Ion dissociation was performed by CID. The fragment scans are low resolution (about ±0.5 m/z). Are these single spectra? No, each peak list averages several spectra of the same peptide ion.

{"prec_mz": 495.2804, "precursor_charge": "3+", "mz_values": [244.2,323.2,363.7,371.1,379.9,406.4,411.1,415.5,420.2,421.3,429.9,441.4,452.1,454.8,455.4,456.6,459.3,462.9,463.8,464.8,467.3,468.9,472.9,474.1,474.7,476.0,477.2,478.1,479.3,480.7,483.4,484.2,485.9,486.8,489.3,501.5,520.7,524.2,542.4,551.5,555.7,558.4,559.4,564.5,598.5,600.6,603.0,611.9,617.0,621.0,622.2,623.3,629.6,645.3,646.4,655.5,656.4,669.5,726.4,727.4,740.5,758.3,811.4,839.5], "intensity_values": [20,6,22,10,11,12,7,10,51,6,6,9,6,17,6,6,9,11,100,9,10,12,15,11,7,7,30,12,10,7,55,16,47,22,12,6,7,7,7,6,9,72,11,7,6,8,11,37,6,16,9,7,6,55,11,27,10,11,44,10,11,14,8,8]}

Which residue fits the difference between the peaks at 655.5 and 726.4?
That is a gap of 70.9, so it matches alanine (A) (residue mass 71.0).

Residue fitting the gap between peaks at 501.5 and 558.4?
They sit 56.9 apart, and that matches glycine (G) (residue mass 57.0).

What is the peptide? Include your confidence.
HGVFTLALSGGSLPK - very strong

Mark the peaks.
y2 (244.2), y5 (501.5), y6 (558.4), y7^2 (323.2), y8 (758.3), y8^2 (379.9), y9^2 (415.5), b4 (441.4), b5 (542.4), b6 (655.5), b7 (726.4), b7^2 (363.7), b8 (839.5), b8^2 (420.2), b9^2 (463.8), b11^2 (520.7), b12^2 (564.5), b13^2 (621.0), b14^2 (669.5), b5-H2O (524.2), b13-H2O^2 (611.9), b10-H2O^2 or y5-H2O (483.4), y7 or y13^2 (645.3), p-H2O^3 (489.3), y6 13C (559.4), b6 13C (656.4), b7 13C (727.4)

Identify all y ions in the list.
y2, y5, y6, y7, y8 and y9.